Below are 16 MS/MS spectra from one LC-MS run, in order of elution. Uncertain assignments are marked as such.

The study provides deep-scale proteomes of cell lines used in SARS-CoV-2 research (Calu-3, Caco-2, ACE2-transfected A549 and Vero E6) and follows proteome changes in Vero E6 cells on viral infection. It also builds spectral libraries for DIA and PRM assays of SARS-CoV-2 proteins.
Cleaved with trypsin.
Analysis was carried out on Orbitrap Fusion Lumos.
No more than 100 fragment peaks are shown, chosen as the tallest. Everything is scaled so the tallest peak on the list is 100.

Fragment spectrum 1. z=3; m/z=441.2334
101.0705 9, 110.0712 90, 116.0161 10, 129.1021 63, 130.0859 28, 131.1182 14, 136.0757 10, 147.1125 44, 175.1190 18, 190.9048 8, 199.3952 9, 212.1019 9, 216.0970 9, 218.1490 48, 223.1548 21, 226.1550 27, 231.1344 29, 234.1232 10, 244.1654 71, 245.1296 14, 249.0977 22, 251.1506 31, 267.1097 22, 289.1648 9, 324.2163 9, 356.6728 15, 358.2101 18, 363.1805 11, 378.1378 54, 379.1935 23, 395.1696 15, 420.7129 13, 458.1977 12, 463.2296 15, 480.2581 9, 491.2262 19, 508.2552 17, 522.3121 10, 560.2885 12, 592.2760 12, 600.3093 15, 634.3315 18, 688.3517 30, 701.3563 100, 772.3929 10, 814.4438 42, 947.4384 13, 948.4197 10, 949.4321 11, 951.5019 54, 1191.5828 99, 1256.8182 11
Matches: {"IQEHITNQNPK": "confident"}
Mods: none
Precursor error: -0.2 ppm
What each peak is:
y1	147.1125
y2	244.1654
y3	358.2101
y5	600.3093
y6	701.3563
y7	814.4438
y8	951.5019
b4	508.2552
y1-H2O	129.1021
y1-NH3	130.0859
y2-H2O	226.1550
y10-NH3	1191.5828
b4-NH3	491.2262
a4	480.2581
int(NP)	212.1019
int(TN)	216.0970
int(HI-CO)	223.1548
int(EH-H2O)	249.0977
int(HI)	251.1506
int(EH)	267.1097
int(QEH)	395.1696
int(TNQN)	458.1977
immonium Q	101.0705
immonium H	110.0712

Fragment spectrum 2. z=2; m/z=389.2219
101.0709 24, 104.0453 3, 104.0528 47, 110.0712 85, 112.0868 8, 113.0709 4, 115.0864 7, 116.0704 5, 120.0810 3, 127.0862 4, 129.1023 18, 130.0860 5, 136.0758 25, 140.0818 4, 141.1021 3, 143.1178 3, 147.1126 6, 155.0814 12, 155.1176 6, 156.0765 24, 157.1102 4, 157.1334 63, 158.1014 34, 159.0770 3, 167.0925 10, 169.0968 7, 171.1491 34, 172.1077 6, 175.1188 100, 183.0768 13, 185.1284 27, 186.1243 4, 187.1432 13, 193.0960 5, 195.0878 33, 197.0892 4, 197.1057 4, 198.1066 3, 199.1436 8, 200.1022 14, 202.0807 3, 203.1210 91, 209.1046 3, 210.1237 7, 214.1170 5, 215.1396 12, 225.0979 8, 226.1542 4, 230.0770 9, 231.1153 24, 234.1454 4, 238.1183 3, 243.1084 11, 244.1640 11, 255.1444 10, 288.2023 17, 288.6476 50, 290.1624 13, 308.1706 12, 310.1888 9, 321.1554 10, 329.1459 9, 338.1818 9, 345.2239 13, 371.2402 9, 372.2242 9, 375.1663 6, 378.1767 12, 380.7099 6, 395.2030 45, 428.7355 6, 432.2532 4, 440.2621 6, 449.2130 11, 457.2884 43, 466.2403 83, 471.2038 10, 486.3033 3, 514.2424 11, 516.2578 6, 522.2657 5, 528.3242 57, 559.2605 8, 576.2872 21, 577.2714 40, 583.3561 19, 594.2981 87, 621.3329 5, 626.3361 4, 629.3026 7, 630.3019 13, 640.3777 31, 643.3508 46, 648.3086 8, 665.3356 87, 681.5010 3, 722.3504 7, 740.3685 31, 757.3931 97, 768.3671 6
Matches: {"HGPTIPR": "tentative"}
What each peak is:
y1	175.1188
y4	486.3033
y5	583.3561
y6	640.3777
b2	195.0878
y1-H2O	157.1102
y2-NH3	255.1444
a2	167.0925
precursor-NH3 2+	380.7099
immonium H	110.0712
immonium R-NH3	112.0868

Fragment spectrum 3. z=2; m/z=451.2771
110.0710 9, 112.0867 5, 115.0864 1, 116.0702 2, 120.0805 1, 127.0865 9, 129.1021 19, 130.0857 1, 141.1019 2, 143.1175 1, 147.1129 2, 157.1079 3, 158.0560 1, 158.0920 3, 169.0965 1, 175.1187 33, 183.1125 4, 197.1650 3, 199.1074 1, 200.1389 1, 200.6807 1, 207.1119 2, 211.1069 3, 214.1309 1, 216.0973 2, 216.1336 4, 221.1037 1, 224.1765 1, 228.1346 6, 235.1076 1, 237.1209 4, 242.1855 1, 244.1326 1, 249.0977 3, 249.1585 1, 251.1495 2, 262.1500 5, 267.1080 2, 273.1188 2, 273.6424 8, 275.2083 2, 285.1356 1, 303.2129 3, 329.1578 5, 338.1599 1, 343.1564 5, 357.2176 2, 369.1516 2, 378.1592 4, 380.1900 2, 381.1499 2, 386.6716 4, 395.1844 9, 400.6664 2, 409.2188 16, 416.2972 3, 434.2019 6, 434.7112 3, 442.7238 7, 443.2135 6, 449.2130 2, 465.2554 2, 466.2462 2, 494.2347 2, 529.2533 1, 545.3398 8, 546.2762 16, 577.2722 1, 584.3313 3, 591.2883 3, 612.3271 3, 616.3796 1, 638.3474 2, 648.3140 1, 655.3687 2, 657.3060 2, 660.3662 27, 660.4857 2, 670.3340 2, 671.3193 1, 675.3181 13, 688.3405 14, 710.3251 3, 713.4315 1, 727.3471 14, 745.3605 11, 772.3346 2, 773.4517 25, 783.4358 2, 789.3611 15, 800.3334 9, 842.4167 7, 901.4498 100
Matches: {"KLDRLEK": "doubtful", "KIDRLEK": "doubtful"}
What each peak is for the leading candidate:
y1	147.1129
y4	545.3398
y5	660.3662
y6	773.4517
b2	242.1855
y1-H2O	129.1021
y1-NH3	130.0857
b2-H2O	224.1765
immonium R-NH3	112.0867
Another precursor seems to contribute: RPAWTDR (2+), giving y1 175.1187, y4 577.2722, b5 612.3271, y5 648.3140, b6 727.3471, y6 745.3605

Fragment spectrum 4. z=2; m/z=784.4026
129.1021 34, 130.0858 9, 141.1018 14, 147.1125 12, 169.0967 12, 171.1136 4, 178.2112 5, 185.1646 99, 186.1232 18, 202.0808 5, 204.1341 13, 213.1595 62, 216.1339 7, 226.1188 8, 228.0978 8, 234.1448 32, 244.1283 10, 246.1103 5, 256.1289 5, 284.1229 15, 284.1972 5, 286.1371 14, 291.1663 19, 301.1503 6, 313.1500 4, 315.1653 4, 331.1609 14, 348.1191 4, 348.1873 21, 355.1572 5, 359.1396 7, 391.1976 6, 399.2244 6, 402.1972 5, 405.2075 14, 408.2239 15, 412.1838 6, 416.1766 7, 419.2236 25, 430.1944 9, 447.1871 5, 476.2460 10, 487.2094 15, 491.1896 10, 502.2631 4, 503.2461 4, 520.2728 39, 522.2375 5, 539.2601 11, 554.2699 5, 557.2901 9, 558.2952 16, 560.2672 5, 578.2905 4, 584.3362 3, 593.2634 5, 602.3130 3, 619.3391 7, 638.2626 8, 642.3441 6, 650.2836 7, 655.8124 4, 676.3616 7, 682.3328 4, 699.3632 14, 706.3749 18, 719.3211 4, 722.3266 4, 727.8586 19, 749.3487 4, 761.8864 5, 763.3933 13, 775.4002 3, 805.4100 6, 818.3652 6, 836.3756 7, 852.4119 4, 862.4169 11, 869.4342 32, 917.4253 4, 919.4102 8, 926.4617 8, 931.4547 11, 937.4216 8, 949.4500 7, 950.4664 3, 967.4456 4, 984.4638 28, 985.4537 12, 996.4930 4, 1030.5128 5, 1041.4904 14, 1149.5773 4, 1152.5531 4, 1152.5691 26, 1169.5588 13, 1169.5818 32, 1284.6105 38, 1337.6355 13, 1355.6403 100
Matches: unknown

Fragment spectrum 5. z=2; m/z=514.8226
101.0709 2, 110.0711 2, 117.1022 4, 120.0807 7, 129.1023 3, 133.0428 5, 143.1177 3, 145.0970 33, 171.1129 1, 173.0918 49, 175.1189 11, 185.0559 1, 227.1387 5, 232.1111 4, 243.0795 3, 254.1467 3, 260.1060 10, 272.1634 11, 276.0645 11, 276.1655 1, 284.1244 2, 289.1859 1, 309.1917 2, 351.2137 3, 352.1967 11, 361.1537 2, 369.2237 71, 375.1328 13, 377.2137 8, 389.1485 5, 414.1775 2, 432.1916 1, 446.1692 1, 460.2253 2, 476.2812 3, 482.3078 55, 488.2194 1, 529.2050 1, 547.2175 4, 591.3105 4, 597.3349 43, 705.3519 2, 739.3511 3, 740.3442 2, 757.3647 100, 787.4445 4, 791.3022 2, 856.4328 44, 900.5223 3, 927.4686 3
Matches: none found

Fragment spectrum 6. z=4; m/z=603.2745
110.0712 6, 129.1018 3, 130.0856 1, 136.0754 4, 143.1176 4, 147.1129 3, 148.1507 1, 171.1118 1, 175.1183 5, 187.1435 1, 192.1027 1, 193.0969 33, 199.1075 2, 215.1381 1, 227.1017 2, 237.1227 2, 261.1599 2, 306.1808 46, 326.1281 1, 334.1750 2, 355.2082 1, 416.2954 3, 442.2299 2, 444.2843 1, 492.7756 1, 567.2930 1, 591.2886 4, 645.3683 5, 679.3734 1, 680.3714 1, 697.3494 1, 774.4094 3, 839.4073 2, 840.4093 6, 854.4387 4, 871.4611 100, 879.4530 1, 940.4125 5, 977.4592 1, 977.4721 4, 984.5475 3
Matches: unidentified

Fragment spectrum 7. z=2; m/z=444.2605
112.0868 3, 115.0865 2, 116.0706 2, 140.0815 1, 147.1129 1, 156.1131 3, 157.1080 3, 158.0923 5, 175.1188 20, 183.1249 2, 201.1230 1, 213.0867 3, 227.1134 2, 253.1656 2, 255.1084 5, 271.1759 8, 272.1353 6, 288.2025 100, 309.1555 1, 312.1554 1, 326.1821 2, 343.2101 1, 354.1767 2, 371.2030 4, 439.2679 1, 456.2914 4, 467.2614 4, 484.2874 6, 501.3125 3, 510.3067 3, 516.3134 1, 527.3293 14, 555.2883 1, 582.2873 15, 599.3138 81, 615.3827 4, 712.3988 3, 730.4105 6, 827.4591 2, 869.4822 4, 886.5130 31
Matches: unidentified
Part of the spectrum fits: RDVLDLR (2+), giving y1 175.1188, b2 272.1353, y2 288.2025, b3 371.2030, b4 484.2874, y4 516.3134, b5 599.3138, y5 615.3827, b6 712.3988, y6 730.4105

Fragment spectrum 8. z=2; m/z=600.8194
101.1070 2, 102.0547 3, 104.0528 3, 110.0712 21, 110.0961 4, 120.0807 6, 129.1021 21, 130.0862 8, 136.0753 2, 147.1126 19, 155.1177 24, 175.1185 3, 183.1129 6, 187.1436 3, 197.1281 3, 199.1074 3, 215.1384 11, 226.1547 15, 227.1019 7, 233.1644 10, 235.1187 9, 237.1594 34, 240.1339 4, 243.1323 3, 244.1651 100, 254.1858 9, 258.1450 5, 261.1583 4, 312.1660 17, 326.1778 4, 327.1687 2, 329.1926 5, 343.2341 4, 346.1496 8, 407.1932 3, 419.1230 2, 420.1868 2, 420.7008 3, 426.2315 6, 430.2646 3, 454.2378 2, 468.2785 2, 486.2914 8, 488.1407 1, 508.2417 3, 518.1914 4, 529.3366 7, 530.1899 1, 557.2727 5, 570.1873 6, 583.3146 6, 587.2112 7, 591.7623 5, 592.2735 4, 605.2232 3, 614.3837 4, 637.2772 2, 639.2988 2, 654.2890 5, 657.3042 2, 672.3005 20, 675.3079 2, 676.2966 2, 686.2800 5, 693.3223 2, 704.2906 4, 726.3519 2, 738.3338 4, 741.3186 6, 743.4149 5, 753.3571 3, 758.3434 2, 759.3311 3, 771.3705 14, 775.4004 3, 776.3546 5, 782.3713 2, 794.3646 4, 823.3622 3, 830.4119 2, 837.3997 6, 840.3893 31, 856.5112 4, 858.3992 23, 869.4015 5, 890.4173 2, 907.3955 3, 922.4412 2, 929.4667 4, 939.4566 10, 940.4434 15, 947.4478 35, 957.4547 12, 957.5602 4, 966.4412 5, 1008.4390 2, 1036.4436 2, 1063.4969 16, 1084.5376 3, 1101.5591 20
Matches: not identified

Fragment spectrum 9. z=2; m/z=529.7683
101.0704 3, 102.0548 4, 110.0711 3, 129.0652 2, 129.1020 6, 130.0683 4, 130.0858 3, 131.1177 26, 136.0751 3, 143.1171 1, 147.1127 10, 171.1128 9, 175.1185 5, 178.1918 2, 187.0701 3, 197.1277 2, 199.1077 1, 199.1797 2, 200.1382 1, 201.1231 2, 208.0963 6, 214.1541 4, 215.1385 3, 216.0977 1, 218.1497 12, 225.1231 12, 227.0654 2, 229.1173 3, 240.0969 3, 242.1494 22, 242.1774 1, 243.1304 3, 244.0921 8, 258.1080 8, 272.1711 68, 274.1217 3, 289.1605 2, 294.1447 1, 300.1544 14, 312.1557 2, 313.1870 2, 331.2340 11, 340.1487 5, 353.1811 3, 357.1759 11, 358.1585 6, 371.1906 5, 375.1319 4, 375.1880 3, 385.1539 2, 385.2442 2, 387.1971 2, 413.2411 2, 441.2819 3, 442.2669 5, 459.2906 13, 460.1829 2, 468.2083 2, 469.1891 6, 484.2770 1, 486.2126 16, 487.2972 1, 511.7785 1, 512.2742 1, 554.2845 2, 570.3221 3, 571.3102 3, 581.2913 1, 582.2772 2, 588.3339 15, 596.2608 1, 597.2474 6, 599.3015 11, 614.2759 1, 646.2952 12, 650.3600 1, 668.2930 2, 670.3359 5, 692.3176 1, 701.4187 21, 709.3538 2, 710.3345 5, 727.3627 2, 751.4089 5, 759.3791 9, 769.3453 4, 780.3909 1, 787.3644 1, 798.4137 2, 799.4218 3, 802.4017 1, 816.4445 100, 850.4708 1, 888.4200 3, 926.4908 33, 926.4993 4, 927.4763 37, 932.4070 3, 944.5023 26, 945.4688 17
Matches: no confident match

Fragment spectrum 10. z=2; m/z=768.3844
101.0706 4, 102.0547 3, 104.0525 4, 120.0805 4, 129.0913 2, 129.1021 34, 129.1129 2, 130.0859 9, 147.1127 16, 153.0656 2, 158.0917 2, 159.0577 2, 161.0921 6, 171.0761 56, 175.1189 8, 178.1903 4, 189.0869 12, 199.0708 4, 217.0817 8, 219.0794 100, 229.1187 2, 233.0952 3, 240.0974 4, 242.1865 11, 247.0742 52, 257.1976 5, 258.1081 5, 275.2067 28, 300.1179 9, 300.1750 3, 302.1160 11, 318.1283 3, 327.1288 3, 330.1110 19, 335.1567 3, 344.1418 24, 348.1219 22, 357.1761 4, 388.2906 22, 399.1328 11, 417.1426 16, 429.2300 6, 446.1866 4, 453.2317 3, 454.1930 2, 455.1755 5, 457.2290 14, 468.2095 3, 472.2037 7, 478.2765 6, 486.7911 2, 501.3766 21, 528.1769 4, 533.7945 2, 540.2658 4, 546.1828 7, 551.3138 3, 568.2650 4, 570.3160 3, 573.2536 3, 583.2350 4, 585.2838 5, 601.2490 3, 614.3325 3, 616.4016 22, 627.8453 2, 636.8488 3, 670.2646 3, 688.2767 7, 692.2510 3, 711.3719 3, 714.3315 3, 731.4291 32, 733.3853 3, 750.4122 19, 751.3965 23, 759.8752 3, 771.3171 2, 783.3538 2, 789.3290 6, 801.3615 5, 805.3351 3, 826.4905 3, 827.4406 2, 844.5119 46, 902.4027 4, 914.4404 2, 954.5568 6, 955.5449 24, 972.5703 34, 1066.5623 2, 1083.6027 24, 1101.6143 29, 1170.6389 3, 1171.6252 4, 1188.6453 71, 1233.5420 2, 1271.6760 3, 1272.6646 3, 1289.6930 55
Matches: no reliable match

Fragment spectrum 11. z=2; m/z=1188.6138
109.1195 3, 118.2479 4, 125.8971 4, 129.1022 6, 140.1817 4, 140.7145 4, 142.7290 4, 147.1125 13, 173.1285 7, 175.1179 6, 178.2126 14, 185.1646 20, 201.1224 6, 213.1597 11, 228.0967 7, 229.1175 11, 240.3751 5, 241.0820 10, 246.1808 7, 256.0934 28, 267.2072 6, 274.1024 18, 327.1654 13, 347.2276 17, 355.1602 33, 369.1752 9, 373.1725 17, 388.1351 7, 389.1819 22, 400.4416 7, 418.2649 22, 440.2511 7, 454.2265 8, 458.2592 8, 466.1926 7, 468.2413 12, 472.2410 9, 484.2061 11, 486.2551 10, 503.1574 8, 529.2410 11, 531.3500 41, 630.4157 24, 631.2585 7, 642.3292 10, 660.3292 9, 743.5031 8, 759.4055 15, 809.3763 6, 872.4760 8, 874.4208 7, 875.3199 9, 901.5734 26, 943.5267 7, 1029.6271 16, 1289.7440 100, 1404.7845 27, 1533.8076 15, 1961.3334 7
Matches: none found

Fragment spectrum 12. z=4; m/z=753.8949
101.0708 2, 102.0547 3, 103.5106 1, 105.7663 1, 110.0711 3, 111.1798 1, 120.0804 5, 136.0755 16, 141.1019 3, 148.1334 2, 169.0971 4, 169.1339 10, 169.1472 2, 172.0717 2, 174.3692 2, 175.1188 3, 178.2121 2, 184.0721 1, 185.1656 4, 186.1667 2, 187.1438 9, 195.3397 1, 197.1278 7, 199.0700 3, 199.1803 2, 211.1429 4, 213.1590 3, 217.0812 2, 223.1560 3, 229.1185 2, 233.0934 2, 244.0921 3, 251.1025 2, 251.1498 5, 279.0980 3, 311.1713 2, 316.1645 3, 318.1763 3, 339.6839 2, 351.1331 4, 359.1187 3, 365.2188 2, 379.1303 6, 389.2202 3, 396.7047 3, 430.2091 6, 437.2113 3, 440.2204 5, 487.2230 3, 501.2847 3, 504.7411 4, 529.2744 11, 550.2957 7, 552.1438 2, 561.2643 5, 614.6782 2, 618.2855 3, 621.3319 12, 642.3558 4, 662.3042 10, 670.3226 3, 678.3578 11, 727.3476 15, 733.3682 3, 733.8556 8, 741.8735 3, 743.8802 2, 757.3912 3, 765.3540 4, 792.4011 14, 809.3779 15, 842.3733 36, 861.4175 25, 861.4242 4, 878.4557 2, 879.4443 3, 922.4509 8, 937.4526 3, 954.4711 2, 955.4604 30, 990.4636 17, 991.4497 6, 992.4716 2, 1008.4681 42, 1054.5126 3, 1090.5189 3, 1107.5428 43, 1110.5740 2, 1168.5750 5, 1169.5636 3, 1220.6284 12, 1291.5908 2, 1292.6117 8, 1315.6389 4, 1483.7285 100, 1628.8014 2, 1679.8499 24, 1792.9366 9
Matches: no reliable match

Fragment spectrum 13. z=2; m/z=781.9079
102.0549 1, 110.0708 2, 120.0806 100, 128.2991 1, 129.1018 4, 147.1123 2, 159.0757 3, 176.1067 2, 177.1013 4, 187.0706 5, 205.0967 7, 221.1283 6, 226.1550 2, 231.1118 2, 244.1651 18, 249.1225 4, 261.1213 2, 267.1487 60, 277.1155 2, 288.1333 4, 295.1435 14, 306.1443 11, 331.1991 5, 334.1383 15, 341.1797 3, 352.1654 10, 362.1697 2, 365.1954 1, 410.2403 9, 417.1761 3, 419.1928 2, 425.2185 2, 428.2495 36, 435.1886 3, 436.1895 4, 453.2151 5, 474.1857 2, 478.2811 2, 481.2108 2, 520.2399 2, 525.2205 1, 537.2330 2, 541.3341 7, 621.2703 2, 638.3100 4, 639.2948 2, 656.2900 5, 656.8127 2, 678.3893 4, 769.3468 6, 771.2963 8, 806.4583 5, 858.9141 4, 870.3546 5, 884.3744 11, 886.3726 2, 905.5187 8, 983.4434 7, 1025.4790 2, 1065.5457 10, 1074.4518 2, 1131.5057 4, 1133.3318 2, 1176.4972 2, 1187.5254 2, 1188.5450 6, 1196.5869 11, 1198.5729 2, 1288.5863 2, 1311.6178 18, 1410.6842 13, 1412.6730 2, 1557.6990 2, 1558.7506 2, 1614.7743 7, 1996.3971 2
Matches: unassigned

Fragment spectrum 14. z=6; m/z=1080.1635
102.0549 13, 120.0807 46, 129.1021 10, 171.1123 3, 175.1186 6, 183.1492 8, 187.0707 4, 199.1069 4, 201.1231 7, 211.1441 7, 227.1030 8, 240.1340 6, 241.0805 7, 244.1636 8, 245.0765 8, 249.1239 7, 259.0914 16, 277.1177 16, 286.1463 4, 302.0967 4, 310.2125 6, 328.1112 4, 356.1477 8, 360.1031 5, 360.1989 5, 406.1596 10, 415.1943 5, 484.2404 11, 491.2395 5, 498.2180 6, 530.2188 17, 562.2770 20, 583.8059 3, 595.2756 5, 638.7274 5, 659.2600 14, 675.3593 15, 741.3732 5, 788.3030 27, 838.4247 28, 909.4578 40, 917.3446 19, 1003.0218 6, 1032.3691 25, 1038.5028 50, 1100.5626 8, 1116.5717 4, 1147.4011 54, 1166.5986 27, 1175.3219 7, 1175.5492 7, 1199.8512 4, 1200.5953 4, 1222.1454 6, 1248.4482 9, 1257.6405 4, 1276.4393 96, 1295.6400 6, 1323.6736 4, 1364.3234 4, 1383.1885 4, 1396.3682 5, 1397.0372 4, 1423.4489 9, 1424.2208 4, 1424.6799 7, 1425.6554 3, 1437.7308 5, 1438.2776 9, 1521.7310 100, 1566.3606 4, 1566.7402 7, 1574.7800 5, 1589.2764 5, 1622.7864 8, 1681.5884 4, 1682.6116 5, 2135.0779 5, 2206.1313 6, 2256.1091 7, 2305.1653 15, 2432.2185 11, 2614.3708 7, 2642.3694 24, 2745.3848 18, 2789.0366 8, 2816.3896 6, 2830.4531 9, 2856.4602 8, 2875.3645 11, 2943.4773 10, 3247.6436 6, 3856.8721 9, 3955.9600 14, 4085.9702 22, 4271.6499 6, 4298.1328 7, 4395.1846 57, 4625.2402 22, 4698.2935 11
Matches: unidentified

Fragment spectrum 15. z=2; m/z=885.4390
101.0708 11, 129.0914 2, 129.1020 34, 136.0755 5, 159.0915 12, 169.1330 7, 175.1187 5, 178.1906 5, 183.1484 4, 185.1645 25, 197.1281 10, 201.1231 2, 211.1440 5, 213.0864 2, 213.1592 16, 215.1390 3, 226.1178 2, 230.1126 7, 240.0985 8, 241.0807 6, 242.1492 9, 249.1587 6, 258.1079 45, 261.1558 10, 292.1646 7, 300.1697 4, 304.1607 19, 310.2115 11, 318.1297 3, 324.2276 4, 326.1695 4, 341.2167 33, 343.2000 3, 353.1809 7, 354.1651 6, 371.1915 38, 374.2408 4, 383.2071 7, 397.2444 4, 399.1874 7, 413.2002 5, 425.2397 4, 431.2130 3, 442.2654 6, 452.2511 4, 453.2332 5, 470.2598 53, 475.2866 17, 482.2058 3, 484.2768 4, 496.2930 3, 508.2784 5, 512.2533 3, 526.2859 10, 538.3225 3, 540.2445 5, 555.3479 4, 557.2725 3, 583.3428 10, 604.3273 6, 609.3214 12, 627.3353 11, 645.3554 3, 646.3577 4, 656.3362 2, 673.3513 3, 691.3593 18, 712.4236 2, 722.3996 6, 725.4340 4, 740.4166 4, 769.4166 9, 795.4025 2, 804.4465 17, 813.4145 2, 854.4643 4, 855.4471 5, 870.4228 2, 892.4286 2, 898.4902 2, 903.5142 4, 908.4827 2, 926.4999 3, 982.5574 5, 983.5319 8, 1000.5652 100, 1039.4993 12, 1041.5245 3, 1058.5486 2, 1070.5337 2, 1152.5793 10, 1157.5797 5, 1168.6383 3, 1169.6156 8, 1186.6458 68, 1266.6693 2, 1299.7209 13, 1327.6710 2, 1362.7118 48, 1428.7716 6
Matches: no reliable match

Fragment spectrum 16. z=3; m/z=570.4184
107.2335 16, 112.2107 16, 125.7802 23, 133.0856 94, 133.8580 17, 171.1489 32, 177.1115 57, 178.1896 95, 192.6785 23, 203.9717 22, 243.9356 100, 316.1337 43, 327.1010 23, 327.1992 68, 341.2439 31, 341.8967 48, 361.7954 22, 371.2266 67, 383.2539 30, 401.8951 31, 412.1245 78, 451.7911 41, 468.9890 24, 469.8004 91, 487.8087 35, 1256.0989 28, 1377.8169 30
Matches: no peptide assigned